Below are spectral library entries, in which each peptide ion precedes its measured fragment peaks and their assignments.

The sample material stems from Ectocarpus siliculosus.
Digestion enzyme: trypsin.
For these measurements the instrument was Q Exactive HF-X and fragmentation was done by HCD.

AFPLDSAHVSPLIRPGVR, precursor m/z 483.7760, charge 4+
(803.430 69)
(768.467 72)
(752.423 182) <y14²⁺>
(737.383 140)
(729.896 224)
(701.385 68)
(694.911 112) <y13²⁺>
(685.391 192)
(615.876 148) <y11²⁺>
(571.997 204) <y16³⁺>
(567.364 99)
(547.346 174) <y10²⁺>
(539.646 164) <y15³⁺>
(526.327 86)
(501.951 122) <y14³⁺>
(497.811 181) <y9²⁺>
(454.295 67) <y8²⁺>
(429.501 98)
(429.250 91) <b4>
(426.275 83)
(425.776 66)
(402.211 67)
(384.736 458)
(326.172 69) <int PLD>
(325.723 83)
(284.684 361)
(284.186 302)
(245.150 129)
(240.135 106)
(219.113 85) <b2>
(216.123 90)
(202.108 1000)
(201.124 217)
(191.118 408) <a2>
(184.134 167)
(183.149 160)
(175.119 69) <y1>
(147.113 82)
(145.050 109)
(143.094 258)
Confidence: 99%